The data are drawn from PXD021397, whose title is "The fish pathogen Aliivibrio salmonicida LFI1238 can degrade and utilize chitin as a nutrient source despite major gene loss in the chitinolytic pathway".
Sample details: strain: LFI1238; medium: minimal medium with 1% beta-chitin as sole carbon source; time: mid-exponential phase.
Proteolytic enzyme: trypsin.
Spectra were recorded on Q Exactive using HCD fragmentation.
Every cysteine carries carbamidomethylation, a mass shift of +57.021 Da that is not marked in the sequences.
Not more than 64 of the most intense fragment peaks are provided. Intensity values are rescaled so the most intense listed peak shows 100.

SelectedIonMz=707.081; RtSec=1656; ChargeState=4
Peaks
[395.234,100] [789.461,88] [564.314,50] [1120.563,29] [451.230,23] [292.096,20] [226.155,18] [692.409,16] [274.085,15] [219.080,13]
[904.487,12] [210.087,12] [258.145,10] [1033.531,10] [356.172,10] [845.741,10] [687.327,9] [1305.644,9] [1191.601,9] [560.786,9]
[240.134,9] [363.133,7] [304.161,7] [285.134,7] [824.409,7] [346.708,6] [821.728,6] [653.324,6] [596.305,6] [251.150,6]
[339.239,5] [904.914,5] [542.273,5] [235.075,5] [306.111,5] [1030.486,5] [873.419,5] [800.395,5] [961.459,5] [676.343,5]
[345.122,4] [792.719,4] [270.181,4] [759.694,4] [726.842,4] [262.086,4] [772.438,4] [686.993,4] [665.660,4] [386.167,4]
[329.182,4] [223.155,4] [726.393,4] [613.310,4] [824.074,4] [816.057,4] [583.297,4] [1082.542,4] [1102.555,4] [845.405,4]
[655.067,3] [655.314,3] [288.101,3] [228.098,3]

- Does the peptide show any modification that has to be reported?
  Yes. To be listed: oxidation on M3 and oxidation on M14.

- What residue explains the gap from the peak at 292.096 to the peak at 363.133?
  The match is alanine (A): gap 71.037, residue mass 71.037.

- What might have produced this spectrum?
  GSM(+15.99)ASVAFHLNNQM(+15.99)NASEDPKLFER - 99%

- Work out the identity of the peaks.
  304.161 is y2, 451.230 is y3, 564.314 is y4, 692.409 is y5, 346.708 is y5^2, 789.461 is y6, 395.234 is y6^2, 904.487 is y7, 1033.531 is y8, 1120.563 is y9, 560.786 is y9^2, 1191.601 is y10, 596.305 is y10^2, 1305.644 is y11, 653.324 is y11^2, 726.842 is y12^2, 904.914 is y15^2, 961.459 is y16^2, 686.993 is y17^3, 759.694 is y19^3, 792.719 is y20^3, 821.728 is y21^3, 845.405 is y22^3, 292.096 is b3, 363.133 is b4, 772.438 is y6-NH3, 1102.555 is y9-H2O, 228.098 is b3-CH4SO, 274.085 is b3-H2O, 345.122 is b4-H2O, 386.167 is b5-CH4SO, 219.080 is internal M(+15.99)A, 223.155 is internal HL-CO, 226.155 is internal PK, 235.075 is internal SM(+15.99), 240.134 is internal ASV-H2O, 251.150 is internal HL, 258.145 is internal ASV, 262.086 is internal M(+15.99)N, 285.134 is internal FH, 288.101 is internal SM(+15.99)A-H2O, 306.111 is internal SM(+15.99)A, 329.182 is internal ASVA, 339.239 is internal PKL, 356.172 is internal AFH, 687.327 is y17^3+i, 845.741 is y22^3+i

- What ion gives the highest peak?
  m/z 395.234 is assigned as y6^2, that is, the last 6 residues (PKLFER), charge 2+.

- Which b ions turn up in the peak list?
  b3 and b4.